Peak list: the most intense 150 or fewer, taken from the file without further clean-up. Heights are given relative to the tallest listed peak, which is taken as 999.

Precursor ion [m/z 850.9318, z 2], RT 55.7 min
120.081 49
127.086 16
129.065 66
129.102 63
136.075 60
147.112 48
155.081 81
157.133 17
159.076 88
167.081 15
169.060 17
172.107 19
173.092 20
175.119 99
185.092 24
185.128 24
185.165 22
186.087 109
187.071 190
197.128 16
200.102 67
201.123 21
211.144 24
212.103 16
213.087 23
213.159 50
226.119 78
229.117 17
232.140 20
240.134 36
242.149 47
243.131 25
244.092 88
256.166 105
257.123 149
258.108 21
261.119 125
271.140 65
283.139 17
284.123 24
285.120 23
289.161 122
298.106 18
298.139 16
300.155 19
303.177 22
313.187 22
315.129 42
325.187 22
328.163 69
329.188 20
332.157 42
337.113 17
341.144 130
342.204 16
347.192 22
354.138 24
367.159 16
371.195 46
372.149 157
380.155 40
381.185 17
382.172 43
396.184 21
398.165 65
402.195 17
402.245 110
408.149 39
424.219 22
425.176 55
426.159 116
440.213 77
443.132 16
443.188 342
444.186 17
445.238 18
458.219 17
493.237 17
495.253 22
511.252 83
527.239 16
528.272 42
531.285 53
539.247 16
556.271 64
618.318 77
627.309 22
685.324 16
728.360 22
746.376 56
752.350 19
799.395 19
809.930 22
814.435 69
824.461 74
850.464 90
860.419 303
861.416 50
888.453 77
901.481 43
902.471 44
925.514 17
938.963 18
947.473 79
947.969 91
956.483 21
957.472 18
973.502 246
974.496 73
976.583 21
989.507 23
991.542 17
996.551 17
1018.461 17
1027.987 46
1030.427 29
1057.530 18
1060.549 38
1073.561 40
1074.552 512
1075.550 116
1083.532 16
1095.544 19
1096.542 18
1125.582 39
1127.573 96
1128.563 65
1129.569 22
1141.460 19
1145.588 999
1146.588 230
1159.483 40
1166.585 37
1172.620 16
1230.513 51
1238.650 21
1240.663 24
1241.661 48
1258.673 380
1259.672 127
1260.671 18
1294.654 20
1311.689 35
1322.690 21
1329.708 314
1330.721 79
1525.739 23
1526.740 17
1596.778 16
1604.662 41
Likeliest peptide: DAGQAIATLNQSELGGR (confident)
Precursor error: +0.1 ppm | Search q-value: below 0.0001 | Species: Phaeocystis antarctica | Order not shown by the fragments: D1-A2
Marked peaks:
129.065  int. AG
155.081  int. AT-H2O
157.133  int. AI-CO
159.076  a2
169.060  b2-H2O
172.107  int. QA-CO
173.092  int. AT
175.119  y1
185.128  int. AI
186.087  int. GQ
187.071  b2
200.102  int. QA
232.140  y2
243.131  int. EL
244.092  b3
256.166  int. AIA
257.123  int. AGQ
289.161  y3
300.155  int. ELG
313.187  int. QAI
328.163  int. AGQA
354.138  b4-H2O
372.149  b4
402.245  y4
425.176  b5-H2O
426.159  b5-NH3
443.188  b5
531.285  y5
539.247  b6-NH3
556.271  b6
618.318  y6
627.309  b7
728.360  b8
746.376  y7
860.419  y8
861.416  y8 isotope
956.483  y9-NH3
973.502  y9
974.496  y9 isotope
1057.530  y10-NH3
1074.552  y10
1075.550  y10 isotope
1083.532  b11
1127.573  y11-H2O
1128.563  y11-NH3
1129.569  y11-NH3 isotope
1145.588  y11
1146.588  y11 isotope
1240.663  y12-H2O
1258.673  y12
1259.672  y12 isotope
1260.671  y12 2nd isotope
1311.689  y13-H2O
1329.708  y13
1330.721  y13 isotope

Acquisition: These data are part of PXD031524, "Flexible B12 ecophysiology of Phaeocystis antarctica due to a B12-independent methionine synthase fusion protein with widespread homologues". organism=Phaeocystis antarctica. Protease used: trypsin. Acquisition instrument: Q Exactive.